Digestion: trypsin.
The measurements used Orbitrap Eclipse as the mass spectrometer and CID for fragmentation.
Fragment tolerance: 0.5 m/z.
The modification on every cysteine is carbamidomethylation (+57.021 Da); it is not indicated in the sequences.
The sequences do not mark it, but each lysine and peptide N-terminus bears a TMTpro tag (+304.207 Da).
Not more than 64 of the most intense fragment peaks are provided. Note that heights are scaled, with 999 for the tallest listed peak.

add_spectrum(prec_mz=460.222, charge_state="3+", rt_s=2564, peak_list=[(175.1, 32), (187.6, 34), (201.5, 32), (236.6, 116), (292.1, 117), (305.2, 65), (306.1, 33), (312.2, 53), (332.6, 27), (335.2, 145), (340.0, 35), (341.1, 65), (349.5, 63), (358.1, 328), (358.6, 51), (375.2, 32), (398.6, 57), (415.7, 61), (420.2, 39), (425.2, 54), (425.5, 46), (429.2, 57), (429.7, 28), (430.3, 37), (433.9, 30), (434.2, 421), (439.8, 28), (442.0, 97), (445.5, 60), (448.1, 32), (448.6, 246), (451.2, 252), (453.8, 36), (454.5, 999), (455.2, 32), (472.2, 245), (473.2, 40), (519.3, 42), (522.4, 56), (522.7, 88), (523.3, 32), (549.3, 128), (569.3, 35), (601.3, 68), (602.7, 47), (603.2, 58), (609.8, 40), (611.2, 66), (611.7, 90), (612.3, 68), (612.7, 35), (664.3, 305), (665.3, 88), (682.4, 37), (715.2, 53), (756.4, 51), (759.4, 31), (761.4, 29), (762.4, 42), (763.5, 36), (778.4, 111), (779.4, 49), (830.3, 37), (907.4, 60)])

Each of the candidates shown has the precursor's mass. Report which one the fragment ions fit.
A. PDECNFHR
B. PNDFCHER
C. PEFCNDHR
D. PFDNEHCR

It's D: PFDNEHCR. b and y ions matched in the spectrum: 3 for A, 4 for B, 4 for C and 15 for D.

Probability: 0.99
Assignments: {"y1+": 175.1, "y3++": 236.6, "y4-H2O++": 292.1, "y2+": 335.2, "y5++": 358.1, "y6++": 415.7, "y3+": 472.2, "y3+ M+1": 473.2, "b6++": 522.7, "b2+": 549.3, "y4+": 601.3, "b7++": 602.7, "b3+": 664.3, "b3+ M+1": 665.3, "y5+": 715.2, "b4+": 778.4, "b4+ M+1": 779.4, "y6+": 830.3, "b5+": 907.4}